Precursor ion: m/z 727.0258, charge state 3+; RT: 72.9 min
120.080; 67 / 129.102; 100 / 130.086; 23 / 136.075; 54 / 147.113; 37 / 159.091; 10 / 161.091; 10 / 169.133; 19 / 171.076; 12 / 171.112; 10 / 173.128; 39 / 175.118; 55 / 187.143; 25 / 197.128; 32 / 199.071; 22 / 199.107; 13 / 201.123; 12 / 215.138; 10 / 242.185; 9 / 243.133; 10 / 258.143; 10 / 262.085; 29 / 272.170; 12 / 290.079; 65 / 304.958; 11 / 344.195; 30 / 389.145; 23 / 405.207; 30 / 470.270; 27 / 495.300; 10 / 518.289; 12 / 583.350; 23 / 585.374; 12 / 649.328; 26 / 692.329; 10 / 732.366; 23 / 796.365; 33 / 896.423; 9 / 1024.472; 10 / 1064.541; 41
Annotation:
120.080: imm F
175.118: y_1
242.185: b_2
344.195: PVF internal
405.207: y_3
518.289: y_4
585.374: b_5
649.328: y_5
732.366: y_6-CH4SO
796.365: y_6
1024.472: y_8
Candidates, best first:
1) KLPVFPTQDEEVM(ox)MLTER [high]
Share of listed intensity explained: 30% | Cleavages seen: 8 of 17 | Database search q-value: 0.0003 | Protein: Probable ATP-dependent RNA helicase DDX47 (Ddx47, Q9CWX9) | Residues: 385-402 | Taxon: Mus musculus

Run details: The sample was obtained from Mus musculus. Lysis in urea/thiourea/SDS buffer, DTT reduction, IAM alkylation, trypsin digestion; high-pH reversed-phase fractionation into five fractions; Ultimate 3000 nanoLC with Q Exactive HF data-dependent MS/MS. The sample: material: male germ cells; fraction: fraction 2. Protein digestion was performed with trypsin. For these measurements the instrument was Q Exactive HF and fragmentation was done by HCD.